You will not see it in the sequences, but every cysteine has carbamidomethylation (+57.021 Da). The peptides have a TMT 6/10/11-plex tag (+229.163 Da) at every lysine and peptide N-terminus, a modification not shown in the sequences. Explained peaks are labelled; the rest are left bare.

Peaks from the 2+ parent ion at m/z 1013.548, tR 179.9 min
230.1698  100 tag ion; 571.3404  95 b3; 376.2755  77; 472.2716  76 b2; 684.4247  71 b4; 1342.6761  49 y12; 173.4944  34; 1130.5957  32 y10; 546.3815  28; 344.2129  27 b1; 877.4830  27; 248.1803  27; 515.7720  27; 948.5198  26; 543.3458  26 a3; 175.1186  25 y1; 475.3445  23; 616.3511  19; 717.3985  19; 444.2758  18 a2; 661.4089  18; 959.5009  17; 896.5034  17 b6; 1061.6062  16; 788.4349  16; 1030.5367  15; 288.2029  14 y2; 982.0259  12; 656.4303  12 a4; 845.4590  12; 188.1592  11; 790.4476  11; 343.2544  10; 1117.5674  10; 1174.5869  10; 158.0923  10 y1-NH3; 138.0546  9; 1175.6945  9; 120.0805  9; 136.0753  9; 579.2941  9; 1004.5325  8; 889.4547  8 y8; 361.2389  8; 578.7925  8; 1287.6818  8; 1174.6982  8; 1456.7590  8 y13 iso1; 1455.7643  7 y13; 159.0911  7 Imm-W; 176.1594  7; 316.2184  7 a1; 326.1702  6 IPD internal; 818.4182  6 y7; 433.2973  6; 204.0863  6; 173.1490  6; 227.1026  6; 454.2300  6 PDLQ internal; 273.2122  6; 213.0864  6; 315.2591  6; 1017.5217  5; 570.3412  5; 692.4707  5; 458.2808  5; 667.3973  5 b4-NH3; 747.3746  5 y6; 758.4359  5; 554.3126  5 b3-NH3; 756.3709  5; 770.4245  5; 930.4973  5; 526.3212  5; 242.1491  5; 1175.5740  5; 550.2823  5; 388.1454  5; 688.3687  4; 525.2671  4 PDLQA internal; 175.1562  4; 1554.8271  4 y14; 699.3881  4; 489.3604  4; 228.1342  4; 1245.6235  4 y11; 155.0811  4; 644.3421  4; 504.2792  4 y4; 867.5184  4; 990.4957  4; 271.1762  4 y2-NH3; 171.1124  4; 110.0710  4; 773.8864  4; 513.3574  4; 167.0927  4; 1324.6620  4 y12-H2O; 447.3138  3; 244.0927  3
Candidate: NQVIPDLQAAGWSELR
Probability correct: 0.99
Monoisotopic mass: 2025.0846 Da; Explained intensity: 48%; Cleavages seen: 12 of 15; Residues the ladder does not order: L7-Q8, G11-W12, S13-E14

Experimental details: Sample from Sus scrofa domesticus. Sample details: strain: Large White; material: myocardial tissue. Enzyme: trypsin. Data were collected with HCD fragmentation on Orbitrap Fusion.